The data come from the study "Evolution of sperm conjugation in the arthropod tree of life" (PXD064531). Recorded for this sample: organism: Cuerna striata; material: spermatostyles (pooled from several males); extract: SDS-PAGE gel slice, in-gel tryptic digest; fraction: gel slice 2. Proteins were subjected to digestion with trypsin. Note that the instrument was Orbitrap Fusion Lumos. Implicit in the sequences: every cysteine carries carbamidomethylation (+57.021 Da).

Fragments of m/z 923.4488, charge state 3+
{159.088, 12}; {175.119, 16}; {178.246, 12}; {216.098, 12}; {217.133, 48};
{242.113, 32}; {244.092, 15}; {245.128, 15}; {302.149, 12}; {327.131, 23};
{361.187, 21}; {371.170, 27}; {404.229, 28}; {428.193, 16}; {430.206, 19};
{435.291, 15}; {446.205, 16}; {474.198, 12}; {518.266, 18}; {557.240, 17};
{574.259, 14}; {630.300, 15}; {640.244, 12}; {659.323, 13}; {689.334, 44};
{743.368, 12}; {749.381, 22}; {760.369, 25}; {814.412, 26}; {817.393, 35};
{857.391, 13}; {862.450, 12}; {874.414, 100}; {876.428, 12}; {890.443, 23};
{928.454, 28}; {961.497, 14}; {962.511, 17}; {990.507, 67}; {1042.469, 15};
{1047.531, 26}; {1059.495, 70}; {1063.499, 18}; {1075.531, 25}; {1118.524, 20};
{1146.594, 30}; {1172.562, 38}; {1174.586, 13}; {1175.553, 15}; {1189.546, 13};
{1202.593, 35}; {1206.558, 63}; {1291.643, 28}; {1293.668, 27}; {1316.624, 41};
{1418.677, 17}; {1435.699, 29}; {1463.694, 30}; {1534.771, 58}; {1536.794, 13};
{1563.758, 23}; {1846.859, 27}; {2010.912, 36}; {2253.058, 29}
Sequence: SGPFGQIFRPDNFVFGQGGAGNNWAK [confident]
Modified residues: none | Precursor mass error: -0.3 ppm | Bond coverage: 15 of 25 | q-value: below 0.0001 | Residues whose order the peaks leave open: S1-P3, F4-G5, I7-R9, P10-D11, G16-Q17, G21-N22, W24-K26
Fragment assignments: [(217.133, "internal-PF-CO"), (242.113, "b3"), (245.128, "internal-PF"), (302.149, "internal-GPF"), (327.131, "internal-PDN"), (361.187, "internal-NFV"), (371.170, "b4-H2O"), (404.229, "y3"), (428.193, "b5-H2O"), (430.206, "internal-PFGQ"), (446.205, "b5"), (474.198, "internal-PDNF"), (518.266, "y4"), (557.240, "b6-NH3"), (574.259, "b6"), (689.334, "y6"), (760.369, "y7"), (817.393, "y8"), (857.391, "y9-NH3"), (874.414, "y9"), (962.511, "a9"), (990.507, "b9"), (1042.469, "y11-NH3"), (1059.495, "y11"), (1189.546, "y12-NH3"), (1202.593, "b11"), (1206.558, "y12"), (1316.624, "b12"), (1435.699, "a13"), (1463.694, "b13")]